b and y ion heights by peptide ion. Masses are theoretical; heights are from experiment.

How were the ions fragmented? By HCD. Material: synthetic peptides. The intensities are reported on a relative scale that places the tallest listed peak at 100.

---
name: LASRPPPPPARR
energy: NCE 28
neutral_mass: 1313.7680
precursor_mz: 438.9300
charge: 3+
msms:
  175.119: 24  # y1
  185.128: 10  # b2
  250.159: 3  # y4(2+)
  263.161: 57  # b5(2+)
  298.685: 7  # y5(2+)
  311.687: 100  # b6(2+)
  347.211: 9  # y6(2+)
  360.214: 62  # b7(2+)
  395.738: 8  # y7(2+)
  402.257: 4  # y3
  408.740: 5  # b8(2+)
  428.262: 15  # b4
  444.264: 24  # y8(2+)
  499.310: 77  # y4
  525.314: 6  # b5
  565.831: 27  # y10(2+)
  570.835: 16  # b11(2+)
  596.363: 51  # y5
  601.349: 31  # y11(2+)
  693.415: 9  # y6

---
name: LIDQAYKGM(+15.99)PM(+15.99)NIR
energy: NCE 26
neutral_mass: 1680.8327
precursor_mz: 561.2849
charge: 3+
msms:
  175.119: 1  # y1
  227.175: 14  # b2
  323.671: 2  # y5(2+)
  342.202: 3  # b3
  397.188: 1  # y6(2+)
  402.246: 1  # y3
  425.699: 1  # y7(2+)
  470.261: 1  # b4
  489.747: 3  # y8(2+)
  518.760: 1  # b9(2+)
  541.298: 1  # b5
  549.281: 1  # y4
  571.278: 10  # y9(2+)
  606.797: 15  # y10(2+)
  646.334: 7  # y5
  670.826: 11  # y11(2+)
  704.361: 1  # b6
  728.340: 100  # y12(2+)
  784.882: 10  # y13(2+)
  793.370: 1  # y6
  850.391: 4  # y7
  978.486: 1  # y8
  1036.513: 1  # b9
  1141.549: 1  # y9

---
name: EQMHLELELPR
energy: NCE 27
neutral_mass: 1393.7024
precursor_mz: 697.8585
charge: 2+
msms:
  175.119: 9  # y1
  258.108: 39  # b2
  272.172: 36  # y2
  385.256: 42  # y3
  389.149: 7  # b3
  503.788: 76  # y8(2+)
  514.298: 21  # y4
  526.208: 33  # b4
  569.308: 59  # y9(2+)
  627.382: 41  # y5
  633.337: 15  # y10(2+)
  639.292: 30  # b5
  756.425: 90  # y6
  768.334: 18  # b6
  869.509: 100  # y7
  881.419: 9  # b7
  1006.568: 58  # y8
  1010.461: 19  # b8
  1123.545: 15  # b9
  1137.609: 30  # y9